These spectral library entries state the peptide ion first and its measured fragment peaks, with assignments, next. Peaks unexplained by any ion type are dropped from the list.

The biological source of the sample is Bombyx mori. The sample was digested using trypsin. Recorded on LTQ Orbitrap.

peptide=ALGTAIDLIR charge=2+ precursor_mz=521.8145
868.509 / 8% (b9)
858.501 / 100% (y8)
850.501 / 10% (b9-H2O)
840.489 / 39% (y8-H2O)
801.480 / 13% (y7)
700.432 / 44% (y6)
629.395 / 72% (y5)
624.337 / 5% (b7-H2O)
509.305 / 15% (b6-H2O)
499.283 / 6% (y4-NH3)
477.290 / 13% (y9-H2O 2+)
420.748 / 67% (y8-H2O 2+)
414.233 / 13% (b5)
401.285 / 20% (y3)
396.222 / 29% (b5-H2O)
343.194 / 10% (b4)
288.201 / 11% (y2)
157.133 / 9% (a2)
Match probability: 99%